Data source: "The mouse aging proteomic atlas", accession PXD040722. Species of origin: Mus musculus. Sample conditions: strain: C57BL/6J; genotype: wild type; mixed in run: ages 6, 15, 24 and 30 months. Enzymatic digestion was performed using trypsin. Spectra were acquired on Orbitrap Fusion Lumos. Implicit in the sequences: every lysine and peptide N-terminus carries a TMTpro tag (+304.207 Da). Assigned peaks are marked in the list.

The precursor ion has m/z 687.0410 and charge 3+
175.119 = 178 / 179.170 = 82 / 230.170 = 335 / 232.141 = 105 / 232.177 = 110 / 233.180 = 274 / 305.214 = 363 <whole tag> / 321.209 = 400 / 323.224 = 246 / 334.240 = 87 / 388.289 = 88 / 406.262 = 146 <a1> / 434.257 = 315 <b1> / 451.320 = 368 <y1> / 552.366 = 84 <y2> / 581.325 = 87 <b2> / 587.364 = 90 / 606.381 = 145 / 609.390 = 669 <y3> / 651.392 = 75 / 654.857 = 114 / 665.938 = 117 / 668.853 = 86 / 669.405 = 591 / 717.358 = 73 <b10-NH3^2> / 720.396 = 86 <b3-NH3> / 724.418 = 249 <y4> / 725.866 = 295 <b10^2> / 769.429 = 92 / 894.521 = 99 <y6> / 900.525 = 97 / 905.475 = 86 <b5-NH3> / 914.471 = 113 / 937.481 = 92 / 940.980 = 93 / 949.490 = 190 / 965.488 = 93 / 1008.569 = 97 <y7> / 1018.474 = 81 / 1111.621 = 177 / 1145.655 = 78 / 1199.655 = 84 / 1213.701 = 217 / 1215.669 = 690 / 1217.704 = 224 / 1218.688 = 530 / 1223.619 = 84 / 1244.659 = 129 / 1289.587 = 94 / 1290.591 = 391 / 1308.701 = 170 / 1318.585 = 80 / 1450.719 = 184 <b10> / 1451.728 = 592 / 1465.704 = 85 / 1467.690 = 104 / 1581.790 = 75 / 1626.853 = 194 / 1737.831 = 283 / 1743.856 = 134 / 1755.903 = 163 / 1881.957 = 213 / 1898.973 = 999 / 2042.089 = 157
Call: EFRGQENGLDGTK (confident)
Mods: only the fixed ones
Elemental formula: C76[13C]14H145N21[15N]4O29
Calculated monoisotopic mass: 2058.0991 Da
Matched intensity: 24%
Bond coverage: 8 of 12
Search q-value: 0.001
Order not shown by the fragments: R3-E6, G8-L9